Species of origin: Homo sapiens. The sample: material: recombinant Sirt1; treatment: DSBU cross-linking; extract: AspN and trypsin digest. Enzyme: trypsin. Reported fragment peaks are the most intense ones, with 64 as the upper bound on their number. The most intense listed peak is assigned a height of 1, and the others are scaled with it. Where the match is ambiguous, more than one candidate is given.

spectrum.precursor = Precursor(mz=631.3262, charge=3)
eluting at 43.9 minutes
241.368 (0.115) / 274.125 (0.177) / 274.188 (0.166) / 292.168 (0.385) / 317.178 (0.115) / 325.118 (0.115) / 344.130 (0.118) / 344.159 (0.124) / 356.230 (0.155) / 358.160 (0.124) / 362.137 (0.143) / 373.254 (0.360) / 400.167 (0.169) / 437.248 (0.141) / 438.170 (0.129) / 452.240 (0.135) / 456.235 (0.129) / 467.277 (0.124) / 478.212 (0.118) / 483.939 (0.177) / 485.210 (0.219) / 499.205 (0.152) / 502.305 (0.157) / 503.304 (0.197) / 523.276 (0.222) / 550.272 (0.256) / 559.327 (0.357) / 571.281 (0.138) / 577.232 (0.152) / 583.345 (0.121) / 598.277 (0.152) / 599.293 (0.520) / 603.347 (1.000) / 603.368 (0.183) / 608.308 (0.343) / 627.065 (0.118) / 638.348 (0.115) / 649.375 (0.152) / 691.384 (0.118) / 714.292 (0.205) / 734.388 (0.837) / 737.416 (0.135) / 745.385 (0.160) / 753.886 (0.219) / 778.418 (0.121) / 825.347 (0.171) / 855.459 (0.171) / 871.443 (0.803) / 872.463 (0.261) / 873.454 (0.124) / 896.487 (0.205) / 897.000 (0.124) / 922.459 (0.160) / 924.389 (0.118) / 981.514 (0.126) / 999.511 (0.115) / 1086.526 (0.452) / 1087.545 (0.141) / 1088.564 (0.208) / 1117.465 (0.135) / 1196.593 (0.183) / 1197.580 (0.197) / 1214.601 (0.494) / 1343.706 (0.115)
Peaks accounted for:
274.188  y2 +VR
373.254  y3 +V
502.305  y4 +E
603.347  y5 +T
734.388  y6 +M
871.443  y7 +H
999.511  y8 +Q
1086.526  y9 +S
1214.601  y10 +Q
274.125  b3 +AMA
550.272  b5 +IY
356.230  y3-17
1196.593  y10-18
1197.580  y10-17
599.293  y10-17^2
571.281  b10-17^2
292.168  int(YK)
344.130  int(MTE-18)
344.159  int(QSQ)
362.137  int(MTE)
Ranked matches: {"AMAIYKQSQHMTEVVR": "99%"}
Elemental formula: C81H134N24O24S2; Precursor mass error: +6.5 ppm; Share of listed intensity explained: 49%; Organism: Homo sapiens; Observed mass: 1890.957 Da